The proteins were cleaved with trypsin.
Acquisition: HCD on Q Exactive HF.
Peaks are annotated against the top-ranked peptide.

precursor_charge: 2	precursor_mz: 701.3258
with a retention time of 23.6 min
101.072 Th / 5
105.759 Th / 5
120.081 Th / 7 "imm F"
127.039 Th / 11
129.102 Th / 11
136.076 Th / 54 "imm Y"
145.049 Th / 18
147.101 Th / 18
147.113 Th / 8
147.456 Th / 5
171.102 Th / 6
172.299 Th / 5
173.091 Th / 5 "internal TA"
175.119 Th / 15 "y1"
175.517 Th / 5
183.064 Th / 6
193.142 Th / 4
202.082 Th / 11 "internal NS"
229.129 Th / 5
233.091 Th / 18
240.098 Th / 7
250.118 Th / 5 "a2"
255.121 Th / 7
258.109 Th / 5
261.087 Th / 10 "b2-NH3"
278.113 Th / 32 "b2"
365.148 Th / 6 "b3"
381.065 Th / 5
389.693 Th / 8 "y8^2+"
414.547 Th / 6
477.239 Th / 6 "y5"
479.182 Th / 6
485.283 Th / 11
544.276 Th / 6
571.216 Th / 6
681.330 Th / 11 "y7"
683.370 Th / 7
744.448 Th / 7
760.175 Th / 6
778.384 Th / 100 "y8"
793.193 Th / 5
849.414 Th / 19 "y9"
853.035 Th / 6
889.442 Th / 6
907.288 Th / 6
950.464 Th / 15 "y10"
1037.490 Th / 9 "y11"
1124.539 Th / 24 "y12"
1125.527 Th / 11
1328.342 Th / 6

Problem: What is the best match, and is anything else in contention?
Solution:
* YNSSTAPGFGTSGR [99%]

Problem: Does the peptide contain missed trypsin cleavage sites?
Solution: None present.

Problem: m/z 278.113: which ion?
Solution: The signal at m/z 278.113 corresponds to b2, namely the first 2 residues (YN), charge 1+.

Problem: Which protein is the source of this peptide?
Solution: Uncharacterized protein (CHLRE_06g261900v5, A8HXB8), residues 76 to 89.

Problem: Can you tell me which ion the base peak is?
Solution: m/z 778.384 is y8: the last 8 residues (PGFGTSGR), charge 1+.